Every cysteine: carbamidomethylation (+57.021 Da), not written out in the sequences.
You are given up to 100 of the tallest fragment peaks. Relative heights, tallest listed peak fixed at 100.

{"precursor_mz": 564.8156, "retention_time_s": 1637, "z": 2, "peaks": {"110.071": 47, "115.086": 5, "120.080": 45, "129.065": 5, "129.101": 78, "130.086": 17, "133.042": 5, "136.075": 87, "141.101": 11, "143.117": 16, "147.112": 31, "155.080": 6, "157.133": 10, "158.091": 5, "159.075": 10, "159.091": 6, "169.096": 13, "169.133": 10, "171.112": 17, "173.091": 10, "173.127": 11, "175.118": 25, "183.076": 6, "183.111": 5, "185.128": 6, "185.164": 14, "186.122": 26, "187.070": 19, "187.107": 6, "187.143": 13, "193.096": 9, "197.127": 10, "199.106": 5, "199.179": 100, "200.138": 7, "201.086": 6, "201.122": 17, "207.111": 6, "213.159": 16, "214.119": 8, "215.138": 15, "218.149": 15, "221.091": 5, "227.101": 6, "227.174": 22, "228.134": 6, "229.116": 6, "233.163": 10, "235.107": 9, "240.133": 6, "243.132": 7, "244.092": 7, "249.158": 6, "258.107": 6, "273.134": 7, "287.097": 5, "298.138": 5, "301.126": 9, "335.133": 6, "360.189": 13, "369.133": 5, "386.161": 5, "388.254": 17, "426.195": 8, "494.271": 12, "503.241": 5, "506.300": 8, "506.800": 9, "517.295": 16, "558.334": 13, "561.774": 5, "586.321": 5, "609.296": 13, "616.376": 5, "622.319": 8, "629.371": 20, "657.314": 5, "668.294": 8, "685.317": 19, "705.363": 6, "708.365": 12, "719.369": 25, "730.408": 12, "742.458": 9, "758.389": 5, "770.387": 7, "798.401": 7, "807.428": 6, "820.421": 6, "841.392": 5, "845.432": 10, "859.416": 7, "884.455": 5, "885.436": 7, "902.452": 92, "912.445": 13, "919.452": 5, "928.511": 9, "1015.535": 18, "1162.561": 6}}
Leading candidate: LLGDNVEGIAK
Chance of being right: 0.99
Calculated mass: 1127.6186 Da; Explained intensity: 34%; Precursor neutral mass: 1127.617 Da; Order taken from the database: N5-V6
Peak assignments: 147.112: y1, 218.149: y2, 388.254: y4, 517.295: y5, 730.408: y7, 845.432: y8, 902.452: y9, 1015.535: y10, 227.174: b2, 798.401: b8, 129.101: y1-H2O, 130.086: y1-NH3, 200.138: y2-H2O, 201.122: y2-NH3, 199.179: a2, 287.097: internal GDN

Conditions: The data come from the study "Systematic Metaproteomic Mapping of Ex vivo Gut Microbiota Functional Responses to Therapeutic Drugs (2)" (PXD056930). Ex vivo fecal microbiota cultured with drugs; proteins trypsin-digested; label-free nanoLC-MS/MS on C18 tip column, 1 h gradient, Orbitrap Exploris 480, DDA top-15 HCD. The sample: organism: human gut metagenome; material: feces (ex vivo cultured gut microbiota). Proteolysis: trypsin. Which instrument and fragmentation? Orbitrap Exploris 480 and HCD.